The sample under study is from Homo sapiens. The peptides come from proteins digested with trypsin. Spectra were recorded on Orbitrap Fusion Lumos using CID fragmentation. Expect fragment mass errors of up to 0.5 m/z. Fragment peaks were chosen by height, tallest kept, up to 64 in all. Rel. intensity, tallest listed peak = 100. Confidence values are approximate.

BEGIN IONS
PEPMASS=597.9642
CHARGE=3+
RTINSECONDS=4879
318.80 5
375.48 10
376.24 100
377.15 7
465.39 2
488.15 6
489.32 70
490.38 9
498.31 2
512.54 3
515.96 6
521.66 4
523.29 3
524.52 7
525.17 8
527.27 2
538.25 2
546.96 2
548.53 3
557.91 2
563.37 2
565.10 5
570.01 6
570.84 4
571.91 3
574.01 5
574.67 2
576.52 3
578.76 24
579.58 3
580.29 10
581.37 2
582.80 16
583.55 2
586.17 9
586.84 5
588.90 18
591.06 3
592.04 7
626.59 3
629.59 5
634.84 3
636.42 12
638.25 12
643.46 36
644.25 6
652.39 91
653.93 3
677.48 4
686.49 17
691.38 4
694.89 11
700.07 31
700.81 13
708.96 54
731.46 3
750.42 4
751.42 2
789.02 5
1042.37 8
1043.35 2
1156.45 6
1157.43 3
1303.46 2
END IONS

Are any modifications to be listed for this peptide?
Yep: a TMT 6/10/11-plex tag on K13.

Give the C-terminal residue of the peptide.
Lysine, written K.

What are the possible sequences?
EEMHLEDSANFIK(tmt), 99%

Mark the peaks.
- y1+, 376.24
- y2+, 489.32
- y3+, 636.42
- y4+, 750.42
- b4+, 527.27
- b9+, 1042.37
- b9++, 521.66
- b10+, 1156.45
- b10++, 578.76
- b11+, 1303.46
- b11++, 652.39
- b12++, 708.96
- b11-H2O++, 643.46
- b12-H2O++, 700.07
- y1+ M+1, 377.15
- y2+ M+1, 490.38
- y4+ M+1, 751.42
- b9+ M+1, 1043.35
- b10+ M+1, 1157.43

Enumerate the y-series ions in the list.
y1, y2, y3 and y4.